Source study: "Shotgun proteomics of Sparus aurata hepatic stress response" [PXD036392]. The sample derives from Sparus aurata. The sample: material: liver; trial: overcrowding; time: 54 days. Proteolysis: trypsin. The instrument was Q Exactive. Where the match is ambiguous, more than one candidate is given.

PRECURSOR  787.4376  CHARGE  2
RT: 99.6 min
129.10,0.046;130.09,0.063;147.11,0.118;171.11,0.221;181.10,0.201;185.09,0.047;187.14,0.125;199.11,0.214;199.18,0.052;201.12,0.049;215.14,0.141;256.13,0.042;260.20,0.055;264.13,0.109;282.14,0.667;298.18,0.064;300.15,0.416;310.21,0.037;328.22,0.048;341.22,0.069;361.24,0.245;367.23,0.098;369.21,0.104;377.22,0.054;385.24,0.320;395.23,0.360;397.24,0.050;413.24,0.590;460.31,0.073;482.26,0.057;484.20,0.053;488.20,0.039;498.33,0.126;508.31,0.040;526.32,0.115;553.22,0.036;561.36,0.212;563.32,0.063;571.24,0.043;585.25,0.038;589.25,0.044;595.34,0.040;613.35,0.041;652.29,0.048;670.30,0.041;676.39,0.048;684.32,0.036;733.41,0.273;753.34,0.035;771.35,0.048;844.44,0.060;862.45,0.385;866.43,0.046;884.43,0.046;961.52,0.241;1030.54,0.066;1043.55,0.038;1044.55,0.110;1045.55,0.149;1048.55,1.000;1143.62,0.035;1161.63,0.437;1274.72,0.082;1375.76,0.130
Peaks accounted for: [(147.11, "y1"), (260.20, "y2"), (361.24, "y3"), (460.31, "y4"), (561.36, "y5"), (676.39, "y6"), (733.41, "y7"), (862.45, "y8"), (961.52, "y9"), (1048.55, "y10"), (1161.63, "y11"), (1274.72, "y12"), (1375.76, "y13"), (199.11, "b2"), (300.15, "b3"), (413.24, "b4"), (526.32, "b5"), (613.35, "b6"), (129.10, "y1-H2O"), (130.09, "y1-NH3"), (844.44, "y8-H2O"), (1030.54, "y10-H2O"), (1143.62, "y11-H2O"), (181.10, "b2-H2O"), (282.14, "b3-H2O"), (395.23, "b4-H2O"), (508.31, "b5-H2O"), (595.34, "b6-H2O"), (171.11, "a2"), (385.24, "a4"), (498.33, "a5"), (187.14, "int(TL-CO)"), (201.12, "int(IS)"), (215.14, "int(TL)"), (310.21, "int(TLI-H2O)"), (328.22, "int(TLI)")]
Ranked matches:
* PTTLISVEGDTVTLK	secure
Precursor error: -0.3 ppm
Explained intensity: 82%
Backbone bonds with an ion: 13 of 14
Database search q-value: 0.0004